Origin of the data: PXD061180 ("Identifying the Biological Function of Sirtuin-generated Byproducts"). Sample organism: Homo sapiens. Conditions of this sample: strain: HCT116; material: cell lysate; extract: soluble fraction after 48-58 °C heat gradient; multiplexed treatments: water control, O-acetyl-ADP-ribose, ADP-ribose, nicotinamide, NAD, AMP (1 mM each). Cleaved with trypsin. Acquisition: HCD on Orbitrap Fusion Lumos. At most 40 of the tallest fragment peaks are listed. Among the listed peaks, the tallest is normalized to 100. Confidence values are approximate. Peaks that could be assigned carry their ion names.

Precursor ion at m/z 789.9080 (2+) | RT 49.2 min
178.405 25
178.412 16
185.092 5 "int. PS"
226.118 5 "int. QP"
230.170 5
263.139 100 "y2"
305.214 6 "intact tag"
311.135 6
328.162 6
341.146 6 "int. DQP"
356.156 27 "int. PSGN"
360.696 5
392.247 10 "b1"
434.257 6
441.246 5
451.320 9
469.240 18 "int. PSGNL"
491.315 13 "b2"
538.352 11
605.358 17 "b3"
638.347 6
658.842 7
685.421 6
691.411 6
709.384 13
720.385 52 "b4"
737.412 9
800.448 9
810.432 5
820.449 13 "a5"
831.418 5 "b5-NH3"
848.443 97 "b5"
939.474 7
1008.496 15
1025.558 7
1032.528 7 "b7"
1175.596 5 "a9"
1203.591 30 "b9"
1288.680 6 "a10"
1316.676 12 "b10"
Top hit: (tmtpro)-SVNDQPSGNLPF, probability 99%
Formula: C63[13C]7H108N16[15N]2O23
Calculated monoisotopic mass: 1577.8010 Da
Precursor mass error: +0.3 ppm
Share of listed intensity explained: 70%
Cleavages seen: 8 of 11
Measured neutral mass: 1577.801 Da
Specificity: one end was not made by the enzyme